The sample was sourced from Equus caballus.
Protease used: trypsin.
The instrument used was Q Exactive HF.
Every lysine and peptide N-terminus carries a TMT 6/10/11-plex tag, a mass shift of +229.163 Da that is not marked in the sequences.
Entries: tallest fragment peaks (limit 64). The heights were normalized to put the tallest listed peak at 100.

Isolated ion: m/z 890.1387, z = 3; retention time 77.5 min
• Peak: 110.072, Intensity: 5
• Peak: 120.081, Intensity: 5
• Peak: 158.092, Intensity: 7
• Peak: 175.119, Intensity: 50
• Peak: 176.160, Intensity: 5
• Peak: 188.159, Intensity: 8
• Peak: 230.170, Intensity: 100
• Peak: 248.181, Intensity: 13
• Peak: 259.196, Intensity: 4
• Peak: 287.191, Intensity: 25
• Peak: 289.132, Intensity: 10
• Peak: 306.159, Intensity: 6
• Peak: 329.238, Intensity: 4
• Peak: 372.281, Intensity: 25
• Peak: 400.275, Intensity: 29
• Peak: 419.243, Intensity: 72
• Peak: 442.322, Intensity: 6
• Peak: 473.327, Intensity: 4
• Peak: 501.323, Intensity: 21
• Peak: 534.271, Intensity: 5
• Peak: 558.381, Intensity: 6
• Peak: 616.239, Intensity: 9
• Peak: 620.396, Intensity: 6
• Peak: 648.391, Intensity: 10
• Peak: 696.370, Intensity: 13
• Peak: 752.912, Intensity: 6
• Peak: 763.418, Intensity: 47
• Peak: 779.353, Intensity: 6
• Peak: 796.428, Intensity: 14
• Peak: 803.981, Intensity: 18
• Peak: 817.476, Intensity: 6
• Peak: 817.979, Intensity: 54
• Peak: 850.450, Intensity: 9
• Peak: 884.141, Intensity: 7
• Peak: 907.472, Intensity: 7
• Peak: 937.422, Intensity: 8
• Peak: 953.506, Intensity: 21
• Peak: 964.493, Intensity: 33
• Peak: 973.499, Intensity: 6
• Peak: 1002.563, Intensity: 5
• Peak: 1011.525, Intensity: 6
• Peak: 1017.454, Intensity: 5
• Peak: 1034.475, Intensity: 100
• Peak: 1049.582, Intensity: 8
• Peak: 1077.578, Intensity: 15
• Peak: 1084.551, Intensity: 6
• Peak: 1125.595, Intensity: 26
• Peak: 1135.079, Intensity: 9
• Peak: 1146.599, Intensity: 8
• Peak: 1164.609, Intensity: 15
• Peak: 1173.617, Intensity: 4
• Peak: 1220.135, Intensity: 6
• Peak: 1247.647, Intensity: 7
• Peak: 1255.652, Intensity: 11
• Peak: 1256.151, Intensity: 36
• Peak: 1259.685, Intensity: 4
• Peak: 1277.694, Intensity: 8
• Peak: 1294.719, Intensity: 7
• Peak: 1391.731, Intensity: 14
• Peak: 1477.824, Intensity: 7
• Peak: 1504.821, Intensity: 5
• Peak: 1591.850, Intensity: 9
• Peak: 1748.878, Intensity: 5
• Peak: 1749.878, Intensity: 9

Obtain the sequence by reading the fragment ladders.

The precursor is at m/z 890.1387, its charge is 3+, and its neutral mass is 2667.394 Da.

Start at 19.018 (water plus a proton) and follow the y series from the C-terminus:
y1 175.119: +156.101 = R
y2 306.159: +131.040 = M
y3 419.243: +113.084 = L/I
y4 534.271: +115.028 = D
y6 779.353: +245.082 = maybe M + N; order not shown
y8 937.422: +158.069 = maybe A + S, or G + T; order not shown
y9 1034.475: +97.053 = P
y10 1391.731: +357.256 = K(+229.16)
y11 1504.821: +113.090 = L/I
y12 1591.850: +87.029 = S
Final y -> MH+: 1076.55 = a gap of unknown composition

b fragments, read from the N-terminus, starting with one proton (1.007):
b1 287.191: +286.184 = G with the terminal +229.16
b2 400.275: +113.084 = L/I
b3 501.323: +101.048 = T
b4 648.391: +147.068 = F
b5 763.418: +115.027 = D
b6 850.450: +87.032 = S
b7 907.472: +57.022 = G
b8 964.493: +57.021 = G
b9 1077.578: +113.085 = L/I
b10 1164.609: +87.031 = S
b11 1277.694: +113.085 = L/I

From these steps alone: GLTFDSGGLSLKP(158.069 Da)(245.082 Da)DLMR. L is written for L/I.

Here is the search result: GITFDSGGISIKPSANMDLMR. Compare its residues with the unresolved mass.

The gap of 158.069 is SA, calculated 158.069.
The gap of 245.082 is NM, calculated 245.083.
Total: 2667.413 Da calculated, 2667.394 Da from the precursor.

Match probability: 0.99
Fragment ions: 175.119 is y1; 306.159 is y2; 419.243 is y3; 534.271 is y4; 779.353 is y6; 937.422 is y8; 1034.475 is y9; 1391.731 is y10; 696.370 is y10^2; 1504.821 is y11; 752.912 is y11^2; 1591.850 is y12; 796.428 is y12^2; 953.506 is y16^2; 1084.551 is y18^2; 1135.079 is y19^2; 287.191 is b1; 400.275 is b2; 501.323 is b3; 648.391 is b4; 763.418 is b5; 850.450 is b6; 907.472 is b7; 964.493 is b8; 1077.578 is b9; 1164.609 is b10; 1277.694 is b11; 817.979 is b12^2; 1002.563 is b16^2; 1125.595 is b18^2; 1247.647 is b20^2; 158.092 is y1-NH3; 289.132 is y2-NH3; 1017.454 is y9-NH3; 1146.599 is b10-H2O; 1259.685 is b11-H2O; 1173.617 is b19-NH3^2; 259.196 is a1; 372.281 is a2; 473.327 is a3; 620.396 is a4; 1049.582 is a9; 884.141 is p-H2O^3; 558.381 is internal SIK; 616.239 is internal PSANMD; 120.081 is Imm-F; 230.170 is whole tag